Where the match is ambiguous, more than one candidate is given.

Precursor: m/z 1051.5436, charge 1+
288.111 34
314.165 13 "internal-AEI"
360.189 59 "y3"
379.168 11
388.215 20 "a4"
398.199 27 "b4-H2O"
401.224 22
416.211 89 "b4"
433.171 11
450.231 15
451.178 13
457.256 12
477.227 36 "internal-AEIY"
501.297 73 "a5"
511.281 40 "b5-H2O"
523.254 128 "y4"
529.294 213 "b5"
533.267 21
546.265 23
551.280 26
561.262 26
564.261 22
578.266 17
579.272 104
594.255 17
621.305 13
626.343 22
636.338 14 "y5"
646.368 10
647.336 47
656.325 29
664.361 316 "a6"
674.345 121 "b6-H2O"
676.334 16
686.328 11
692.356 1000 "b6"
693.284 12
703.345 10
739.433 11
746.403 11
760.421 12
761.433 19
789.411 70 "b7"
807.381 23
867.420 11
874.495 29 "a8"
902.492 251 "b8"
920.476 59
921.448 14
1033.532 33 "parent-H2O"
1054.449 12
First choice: KSAEIYPIM
Assignment confidence: very high, 99%
Other possibilities: none close
Mods: none
Theoretical neutral mass: 1050.5420 Da
Explained intensity: 78%
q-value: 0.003
Taxon: Homo sapiens
Precursor neutral mass: 1050.536 Da
Stretches of unproven order: K1-E4

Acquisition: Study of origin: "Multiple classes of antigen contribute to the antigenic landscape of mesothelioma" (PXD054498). Sample from Homo sapiens. Sample conditions: material: pleural effusion cells; clinical group: epithelioid malignant pleural mesothelioma; extract: HLA class I peptides (W6/32 immunoprecipitation). The peptides went into the measurement without being digested by a protease. The mass spectrometer used for acquisition was Bruker Daltonics timsTOF series.